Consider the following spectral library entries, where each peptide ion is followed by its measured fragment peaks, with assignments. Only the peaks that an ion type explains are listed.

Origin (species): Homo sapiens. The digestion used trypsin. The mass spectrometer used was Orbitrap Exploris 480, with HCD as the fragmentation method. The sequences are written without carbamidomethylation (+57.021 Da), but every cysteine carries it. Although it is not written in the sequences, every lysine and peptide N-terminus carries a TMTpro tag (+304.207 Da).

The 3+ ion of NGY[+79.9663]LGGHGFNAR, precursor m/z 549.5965
110.071 100 H immonium
120.081 21 F immonium
136.076 14 Y immonium
158.093 9 y1-NH3
175.119 34 y1
216.042 67 Y(ph) immonium
305.215 8 tag ion
351.179 25 y6 2+
360.200 8 y3
408.200 14 y8 2+
419.258 13 b1
476.279 53 b2
507.268 12 y4
564.290 84 y5
691.314 14 a3
701.349 11 y6
719.309 45 b3
758.368 7 y7
815.390 46 y8
889.414 9 b5
890.417 10 b5 isotope
928.475 17 y9
929.478 17 y9 isotope
946.437 12 b6
How sure: very high